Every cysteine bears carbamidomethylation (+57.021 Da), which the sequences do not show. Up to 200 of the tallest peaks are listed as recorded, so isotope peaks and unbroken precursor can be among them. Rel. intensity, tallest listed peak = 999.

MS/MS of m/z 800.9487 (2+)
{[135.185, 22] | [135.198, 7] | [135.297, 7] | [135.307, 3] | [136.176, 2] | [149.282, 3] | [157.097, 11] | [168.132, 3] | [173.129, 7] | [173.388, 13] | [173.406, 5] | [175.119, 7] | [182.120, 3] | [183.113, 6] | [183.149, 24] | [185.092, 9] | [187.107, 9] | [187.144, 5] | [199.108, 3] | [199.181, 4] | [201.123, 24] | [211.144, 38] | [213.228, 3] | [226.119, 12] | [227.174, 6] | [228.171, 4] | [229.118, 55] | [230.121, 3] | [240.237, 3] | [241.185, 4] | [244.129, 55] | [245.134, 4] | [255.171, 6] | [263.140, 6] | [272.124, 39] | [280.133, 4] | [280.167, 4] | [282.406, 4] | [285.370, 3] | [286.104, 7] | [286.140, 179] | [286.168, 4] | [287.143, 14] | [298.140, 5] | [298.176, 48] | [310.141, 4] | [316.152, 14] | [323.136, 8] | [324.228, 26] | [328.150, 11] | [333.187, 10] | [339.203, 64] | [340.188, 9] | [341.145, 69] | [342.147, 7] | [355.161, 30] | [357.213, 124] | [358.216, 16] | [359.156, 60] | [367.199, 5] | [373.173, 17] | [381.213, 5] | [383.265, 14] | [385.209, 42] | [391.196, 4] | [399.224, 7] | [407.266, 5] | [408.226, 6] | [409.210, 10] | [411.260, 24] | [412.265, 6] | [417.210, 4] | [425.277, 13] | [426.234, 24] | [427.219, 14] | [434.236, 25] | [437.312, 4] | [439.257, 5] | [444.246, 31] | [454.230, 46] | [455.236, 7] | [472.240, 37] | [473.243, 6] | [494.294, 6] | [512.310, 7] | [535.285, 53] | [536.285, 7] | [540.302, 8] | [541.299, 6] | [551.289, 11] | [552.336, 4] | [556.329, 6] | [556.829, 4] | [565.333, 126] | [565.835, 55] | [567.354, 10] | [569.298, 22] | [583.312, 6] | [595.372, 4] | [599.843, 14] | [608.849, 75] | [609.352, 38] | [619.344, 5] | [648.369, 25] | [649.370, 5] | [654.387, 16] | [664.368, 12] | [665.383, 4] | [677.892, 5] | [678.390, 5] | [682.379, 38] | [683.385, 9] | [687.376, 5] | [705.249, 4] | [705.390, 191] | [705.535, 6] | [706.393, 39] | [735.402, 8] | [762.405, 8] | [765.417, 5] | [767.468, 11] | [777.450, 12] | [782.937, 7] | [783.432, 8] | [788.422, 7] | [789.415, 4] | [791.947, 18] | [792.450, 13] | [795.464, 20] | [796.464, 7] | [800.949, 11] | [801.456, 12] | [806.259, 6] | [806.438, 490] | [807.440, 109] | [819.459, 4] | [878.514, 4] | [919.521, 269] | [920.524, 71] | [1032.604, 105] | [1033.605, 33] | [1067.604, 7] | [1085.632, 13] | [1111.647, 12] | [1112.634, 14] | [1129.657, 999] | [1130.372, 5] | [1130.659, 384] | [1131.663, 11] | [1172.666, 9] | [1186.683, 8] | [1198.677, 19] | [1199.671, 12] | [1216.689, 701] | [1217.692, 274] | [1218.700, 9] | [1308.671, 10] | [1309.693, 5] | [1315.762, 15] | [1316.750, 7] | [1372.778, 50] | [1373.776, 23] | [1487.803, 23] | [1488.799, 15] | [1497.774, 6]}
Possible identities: {"IDGVSPLITGLTTGTR": "high, 99%"}
Mods: none | Calculated monoisotopic mass: 1599.8832 Da | Mass error: -0.2 ppm | Backbone bonds with an ion: 14 of 15 | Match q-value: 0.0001 | Protein match: aminomethyltransferase (gcvT, A0A0D8FXL8) | Residues: 264-279
Fragment annotation:
internal GV	157.10
y1	175.12
internal PL-CO	183.15
internal SP	185.09
internal VS	187.11
internal LI-CO	199.18
a2	201.12
internal PL	211.14
internal GVS-H2O	226.12
internal LI	227.17
b2	229.12
b2 iso1	230.12
internal GVS	244.13
internal GVS iso1	245.13
internal DGV	272.12
internal SPL-H2O	280.17
b3	286.14
b3 iso1	287.14
internal SPL	298.18
internal PLI	324.23
y3	333.19
a4	357.21
a4 iso1	358.22
internal DGVS	359.16
b4-H2O	367.20
b4	385.21
internal SPLI	411.26
internal SPLI iso1	412.27
y4-NH3	417.21
internal PLIT	425.28
y4	434.24
a5	444.25
b5-H2O	454.23
b5-H2O iso1	455.24
b5	472.24
b5 iso1	473.24
y5	535.29
y5 iso1	536.29
a6	541.30
y11-H2O^2	556.33
y11-H2O^2 iso1	556.83
y11^2	565.33
y11^2 iso1	565.84
b6	569.30
y12-H2O^2	599.84
y12^2	608.85
y12^2 iso1	609.35
y6	648.37
y6 iso1	649.37
a7	654.39
b7-H2O	664.37
y14-H2O^2	677.89
y14-H2O^2 iso1	678.39
b7	682.38
b7 iso1	683.39
y7-H2O	687.38
y7	705.39
y7 iso1	706.39
y15-H2O^2	735.40
a8	767.47
b8-H2O	777.45
y8-H2O	788.42
y8-NH3	789.42
precursor-H2O^2	791.95
precursor-H2O^2 iso1	792.45
b8	795.46
b8 iso1	796.46
precursor^2	800.95
precursor^2 iso1	801.46
y8	806.44
y8 iso1	807.44
y9	919.52
y9 iso1	920.52
y10	1032.60
y10 iso1	1033.61
y11-H2O	1111.65
y11-NH3	1112.63
y11	1129.66
y11 iso1	1130.66
y11 iso2	1131.66
y12-H2O	1198.68
y12-H2O iso1	1199.67
y12	1216.69
y12 iso1	1217.69
y12 iso2	1218.70
y13	1315.76
y14	1372.78
y14 iso1	1373.78
y15	1487.80
y15 iso1	1488.80

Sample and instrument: Sample: Ferrimicrobium acidiphilum DSM 19497. Sample details: run type: fraction series; strain: DSM 19497; material: cells; fraction: basic reverse phase fraction 02. enzyme=trypsin. Instrument used: Orbitrap Fusion. Fragmentation used: HCD.